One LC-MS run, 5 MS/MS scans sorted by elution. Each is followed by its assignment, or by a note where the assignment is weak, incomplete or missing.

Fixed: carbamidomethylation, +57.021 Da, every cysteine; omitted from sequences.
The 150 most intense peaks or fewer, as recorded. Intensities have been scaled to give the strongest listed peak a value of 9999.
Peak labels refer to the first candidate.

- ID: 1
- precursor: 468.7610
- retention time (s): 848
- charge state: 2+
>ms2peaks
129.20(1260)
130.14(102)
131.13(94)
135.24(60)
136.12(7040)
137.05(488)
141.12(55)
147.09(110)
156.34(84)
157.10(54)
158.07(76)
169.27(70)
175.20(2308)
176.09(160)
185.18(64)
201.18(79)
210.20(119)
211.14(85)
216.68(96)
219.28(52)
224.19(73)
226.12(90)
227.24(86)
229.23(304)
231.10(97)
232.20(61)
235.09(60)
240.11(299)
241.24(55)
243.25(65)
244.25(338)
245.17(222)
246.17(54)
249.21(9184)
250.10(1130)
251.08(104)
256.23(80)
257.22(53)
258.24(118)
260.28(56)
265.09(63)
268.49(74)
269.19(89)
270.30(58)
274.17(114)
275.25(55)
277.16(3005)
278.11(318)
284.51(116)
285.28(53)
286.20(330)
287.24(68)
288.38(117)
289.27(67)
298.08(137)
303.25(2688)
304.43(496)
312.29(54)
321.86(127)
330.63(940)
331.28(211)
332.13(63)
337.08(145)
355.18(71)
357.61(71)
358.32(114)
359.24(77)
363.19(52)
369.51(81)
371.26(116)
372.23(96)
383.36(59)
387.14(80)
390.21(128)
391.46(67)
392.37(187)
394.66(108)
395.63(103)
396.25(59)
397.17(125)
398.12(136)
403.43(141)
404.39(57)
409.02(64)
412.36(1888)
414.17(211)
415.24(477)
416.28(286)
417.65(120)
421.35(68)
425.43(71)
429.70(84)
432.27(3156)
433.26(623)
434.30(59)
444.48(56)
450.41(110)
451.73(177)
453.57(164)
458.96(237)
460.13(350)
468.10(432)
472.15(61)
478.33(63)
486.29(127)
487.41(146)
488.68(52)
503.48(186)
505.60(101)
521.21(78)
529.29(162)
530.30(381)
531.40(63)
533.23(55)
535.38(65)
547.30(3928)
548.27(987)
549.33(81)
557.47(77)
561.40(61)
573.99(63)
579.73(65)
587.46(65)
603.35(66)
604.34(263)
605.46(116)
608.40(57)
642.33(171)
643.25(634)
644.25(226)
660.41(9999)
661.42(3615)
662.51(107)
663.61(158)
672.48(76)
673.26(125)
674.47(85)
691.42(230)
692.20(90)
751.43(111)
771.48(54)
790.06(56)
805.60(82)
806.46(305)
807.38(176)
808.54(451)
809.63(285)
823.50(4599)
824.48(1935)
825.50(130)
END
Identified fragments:
ion	m/z
imm(Y)	136.12
y1	175.20
a2	249.21
b2	277.16
y2-NH3	286.20
y2	303.25
y5 2+	330.63
y6 2+	412.36
y3-NH3	415.24
y3	432.27
y3 M+1	433.26
y4-NH3	530.30
y4-NH3 M+1	531.40
y4	547.30
y4 M+1	548.27
y5	660.41
y5 M+1	661.42
y6-NH3	806.46
y6-NH3 M+1	807.38
y6	823.50
y6 M+1	824.48
Peptide: IYLDEKR - 95%
Theoretical neutral mass: 935.5076 Da; Precursor error: -0.2 ppm; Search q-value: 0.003; Neutral mass: 935.507 Da

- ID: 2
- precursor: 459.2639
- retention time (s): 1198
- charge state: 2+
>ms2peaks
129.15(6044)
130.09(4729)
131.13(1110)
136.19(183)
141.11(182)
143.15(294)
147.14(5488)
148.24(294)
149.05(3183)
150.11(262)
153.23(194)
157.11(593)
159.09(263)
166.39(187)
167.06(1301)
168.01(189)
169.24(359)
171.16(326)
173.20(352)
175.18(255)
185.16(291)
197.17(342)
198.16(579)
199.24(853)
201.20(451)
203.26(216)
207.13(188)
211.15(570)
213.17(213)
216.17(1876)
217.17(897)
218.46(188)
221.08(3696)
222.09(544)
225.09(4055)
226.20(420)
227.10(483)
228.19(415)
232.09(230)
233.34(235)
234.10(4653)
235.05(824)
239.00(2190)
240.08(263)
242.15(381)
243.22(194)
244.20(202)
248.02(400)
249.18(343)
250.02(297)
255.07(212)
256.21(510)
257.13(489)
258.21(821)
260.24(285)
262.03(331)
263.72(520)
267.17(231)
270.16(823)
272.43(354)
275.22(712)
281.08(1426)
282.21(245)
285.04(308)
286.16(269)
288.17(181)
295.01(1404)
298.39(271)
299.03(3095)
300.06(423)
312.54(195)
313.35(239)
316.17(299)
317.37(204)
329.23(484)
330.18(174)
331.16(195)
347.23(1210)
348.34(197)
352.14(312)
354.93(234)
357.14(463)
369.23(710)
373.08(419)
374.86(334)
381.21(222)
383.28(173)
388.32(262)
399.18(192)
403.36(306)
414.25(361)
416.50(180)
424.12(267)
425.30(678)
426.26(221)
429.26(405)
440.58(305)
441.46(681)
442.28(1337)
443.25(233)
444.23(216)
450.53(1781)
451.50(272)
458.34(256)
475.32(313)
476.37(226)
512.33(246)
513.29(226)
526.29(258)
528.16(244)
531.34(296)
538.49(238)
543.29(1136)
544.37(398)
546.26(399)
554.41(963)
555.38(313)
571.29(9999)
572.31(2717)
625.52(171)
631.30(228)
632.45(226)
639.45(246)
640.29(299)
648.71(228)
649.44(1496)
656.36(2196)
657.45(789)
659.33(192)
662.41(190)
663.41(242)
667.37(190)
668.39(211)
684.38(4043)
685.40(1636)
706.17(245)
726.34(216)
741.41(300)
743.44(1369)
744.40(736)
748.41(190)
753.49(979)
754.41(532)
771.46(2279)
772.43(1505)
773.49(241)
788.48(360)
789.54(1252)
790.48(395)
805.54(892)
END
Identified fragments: none
Peptide: none found
Neutral mass: 916.513 Da

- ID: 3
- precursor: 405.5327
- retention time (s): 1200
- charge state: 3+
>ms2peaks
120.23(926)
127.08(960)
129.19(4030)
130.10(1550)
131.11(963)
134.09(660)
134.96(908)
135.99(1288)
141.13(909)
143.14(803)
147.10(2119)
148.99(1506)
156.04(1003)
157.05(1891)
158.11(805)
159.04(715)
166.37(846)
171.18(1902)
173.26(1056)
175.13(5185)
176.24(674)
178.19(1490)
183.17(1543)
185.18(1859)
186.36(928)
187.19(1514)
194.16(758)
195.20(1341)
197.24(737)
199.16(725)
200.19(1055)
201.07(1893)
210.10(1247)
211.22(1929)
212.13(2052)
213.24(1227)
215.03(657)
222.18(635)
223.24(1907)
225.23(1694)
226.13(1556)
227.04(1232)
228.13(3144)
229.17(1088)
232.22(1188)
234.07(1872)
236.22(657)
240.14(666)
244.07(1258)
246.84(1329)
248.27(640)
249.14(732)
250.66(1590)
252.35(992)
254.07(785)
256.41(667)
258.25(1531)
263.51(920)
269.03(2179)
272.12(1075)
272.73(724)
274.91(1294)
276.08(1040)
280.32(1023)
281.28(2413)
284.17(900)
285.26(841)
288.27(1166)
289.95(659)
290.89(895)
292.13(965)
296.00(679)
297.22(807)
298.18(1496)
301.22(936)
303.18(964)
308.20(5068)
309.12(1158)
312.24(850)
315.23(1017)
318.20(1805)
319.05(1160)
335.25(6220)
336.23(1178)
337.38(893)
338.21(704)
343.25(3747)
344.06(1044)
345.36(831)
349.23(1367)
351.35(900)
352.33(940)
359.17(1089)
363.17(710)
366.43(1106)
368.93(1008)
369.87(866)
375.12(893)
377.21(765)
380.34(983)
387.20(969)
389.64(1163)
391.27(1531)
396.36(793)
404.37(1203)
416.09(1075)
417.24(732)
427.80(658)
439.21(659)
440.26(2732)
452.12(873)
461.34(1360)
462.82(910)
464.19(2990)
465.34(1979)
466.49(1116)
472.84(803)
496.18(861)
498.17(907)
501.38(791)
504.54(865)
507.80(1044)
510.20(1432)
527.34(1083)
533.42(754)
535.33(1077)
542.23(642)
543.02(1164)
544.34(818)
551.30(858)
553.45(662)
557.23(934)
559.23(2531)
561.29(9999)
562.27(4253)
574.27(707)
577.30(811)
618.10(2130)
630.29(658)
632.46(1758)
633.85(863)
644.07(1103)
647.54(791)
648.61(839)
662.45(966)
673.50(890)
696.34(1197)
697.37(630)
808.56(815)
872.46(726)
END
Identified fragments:
ion	m/z
a2	147.10
y1 or b2	175.13
b3-H2O	228.13
y2	335.25
b4	343.25
b5	440.26
y3	464.19
b6	553.45
y4	561.29
y4 M+1	562.27
y7	872.46
Peptide: SSAPPITPECR - 99%
Theoretical neutral mass: 1213.5761 Da; Precursor error: +0.1 ppm; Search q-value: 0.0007; Neutral mass: 1213.576 Da

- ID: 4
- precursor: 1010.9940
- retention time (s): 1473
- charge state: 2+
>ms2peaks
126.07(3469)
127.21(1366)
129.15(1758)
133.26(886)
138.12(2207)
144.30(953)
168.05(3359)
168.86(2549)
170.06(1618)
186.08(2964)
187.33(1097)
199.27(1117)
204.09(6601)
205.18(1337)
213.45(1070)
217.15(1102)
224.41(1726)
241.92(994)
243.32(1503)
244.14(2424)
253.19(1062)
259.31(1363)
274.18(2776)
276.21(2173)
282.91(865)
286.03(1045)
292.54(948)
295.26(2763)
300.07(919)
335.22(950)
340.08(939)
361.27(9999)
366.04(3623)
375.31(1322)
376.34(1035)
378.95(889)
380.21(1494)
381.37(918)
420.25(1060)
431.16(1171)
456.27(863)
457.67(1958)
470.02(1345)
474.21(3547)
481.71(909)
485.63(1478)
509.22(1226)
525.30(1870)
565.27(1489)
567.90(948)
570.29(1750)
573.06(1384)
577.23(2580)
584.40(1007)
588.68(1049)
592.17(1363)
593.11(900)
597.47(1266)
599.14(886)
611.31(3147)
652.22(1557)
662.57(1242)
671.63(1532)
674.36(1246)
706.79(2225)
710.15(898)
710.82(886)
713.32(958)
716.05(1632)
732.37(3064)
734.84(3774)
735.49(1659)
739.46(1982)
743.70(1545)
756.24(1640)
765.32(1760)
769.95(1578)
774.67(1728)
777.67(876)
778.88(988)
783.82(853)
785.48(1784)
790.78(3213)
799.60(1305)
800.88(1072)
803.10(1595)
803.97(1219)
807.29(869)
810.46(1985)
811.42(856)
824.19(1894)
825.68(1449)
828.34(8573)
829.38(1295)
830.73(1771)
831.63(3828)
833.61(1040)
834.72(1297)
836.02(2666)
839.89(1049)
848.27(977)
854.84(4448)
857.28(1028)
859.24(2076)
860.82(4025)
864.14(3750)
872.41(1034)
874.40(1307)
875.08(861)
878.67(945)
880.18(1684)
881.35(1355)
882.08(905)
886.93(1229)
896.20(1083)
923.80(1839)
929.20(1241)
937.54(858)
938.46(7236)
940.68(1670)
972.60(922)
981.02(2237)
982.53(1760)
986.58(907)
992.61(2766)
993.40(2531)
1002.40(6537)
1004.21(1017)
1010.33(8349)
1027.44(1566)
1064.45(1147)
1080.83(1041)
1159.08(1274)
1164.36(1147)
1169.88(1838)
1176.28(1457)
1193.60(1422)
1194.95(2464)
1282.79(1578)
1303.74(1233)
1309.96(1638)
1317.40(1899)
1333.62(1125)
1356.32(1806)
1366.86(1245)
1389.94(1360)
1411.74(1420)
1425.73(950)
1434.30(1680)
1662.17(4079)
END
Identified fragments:
ion	m/z
y1-H2O	129.15
b2	295.26
y3	361.27
y4	474.21
a4	525.30
y5	611.31
b5	713.32
y12 2+	734.84
y6	739.46
y13 2+	799.60
b6	828.34
b6 M+1	829.38
y14 2+	864.14
y8	982.53
prec-H2O 2+	1002.40
y10	1193.60
Peptide: FFEECDPNKDKHITLK - 99%
Theoretical neutral mass: 2019.9724 Da; Precursor error: +0.5 ppm; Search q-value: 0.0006; Neutral mass: 2019.973 Da

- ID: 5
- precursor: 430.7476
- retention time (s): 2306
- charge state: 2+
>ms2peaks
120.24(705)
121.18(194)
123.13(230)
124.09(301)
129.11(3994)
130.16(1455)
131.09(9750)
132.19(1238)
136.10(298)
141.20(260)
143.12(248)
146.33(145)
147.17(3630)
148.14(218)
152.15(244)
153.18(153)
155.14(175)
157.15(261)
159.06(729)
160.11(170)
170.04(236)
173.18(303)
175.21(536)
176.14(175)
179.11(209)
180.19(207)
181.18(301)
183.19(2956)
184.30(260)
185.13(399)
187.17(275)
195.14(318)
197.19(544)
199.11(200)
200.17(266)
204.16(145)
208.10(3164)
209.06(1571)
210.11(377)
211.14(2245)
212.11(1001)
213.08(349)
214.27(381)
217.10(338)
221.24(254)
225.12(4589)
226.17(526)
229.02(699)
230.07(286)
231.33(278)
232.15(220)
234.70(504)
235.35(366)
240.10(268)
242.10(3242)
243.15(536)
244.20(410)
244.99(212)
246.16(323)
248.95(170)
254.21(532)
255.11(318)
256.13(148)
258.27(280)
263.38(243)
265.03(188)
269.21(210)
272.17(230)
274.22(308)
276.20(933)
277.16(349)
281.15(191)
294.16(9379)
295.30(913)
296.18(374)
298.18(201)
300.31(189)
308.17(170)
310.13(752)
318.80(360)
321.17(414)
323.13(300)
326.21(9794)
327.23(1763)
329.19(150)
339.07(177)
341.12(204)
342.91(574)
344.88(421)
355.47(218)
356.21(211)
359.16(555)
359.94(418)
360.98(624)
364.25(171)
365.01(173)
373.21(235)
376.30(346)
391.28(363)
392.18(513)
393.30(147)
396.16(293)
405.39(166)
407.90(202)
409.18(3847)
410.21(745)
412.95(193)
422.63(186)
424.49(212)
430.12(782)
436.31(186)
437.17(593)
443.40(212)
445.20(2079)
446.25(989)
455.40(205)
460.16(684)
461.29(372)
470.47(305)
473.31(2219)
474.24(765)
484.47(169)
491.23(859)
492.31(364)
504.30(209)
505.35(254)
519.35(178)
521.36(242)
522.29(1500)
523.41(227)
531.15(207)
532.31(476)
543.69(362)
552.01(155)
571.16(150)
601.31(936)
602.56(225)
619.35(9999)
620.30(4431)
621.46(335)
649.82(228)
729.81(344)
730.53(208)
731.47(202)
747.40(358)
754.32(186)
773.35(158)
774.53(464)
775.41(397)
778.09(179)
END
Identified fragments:
ion	m/z
y1-H2O	129.11
y1	147.17
b2-NH3	225.12
b2	242.10
y2-H2O	276.20
y2	294.16
b3-H2O	321.17
y3	409.18
y3 M+1	410.21
y4-H2O	504.30
y4	522.29
y4 M+1	523.41
y5-H2O	601.31
y5	619.35
y5 M+1	620.30
y6	747.40
Peptide: LQPLDFK - 95%
Theoretical neutral mass: 859.4804 Da; Precursor error: +0.3 ppm; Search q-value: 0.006; Neutral mass: 859.481 Da

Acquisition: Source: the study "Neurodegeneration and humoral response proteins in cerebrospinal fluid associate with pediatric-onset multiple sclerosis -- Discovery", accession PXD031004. Taxon: Homo sapiens. The digest was prepared with trypsin. For these measurements the instrument was Orbitrap Fusion. Fragment tolerance: 0.5 m/z.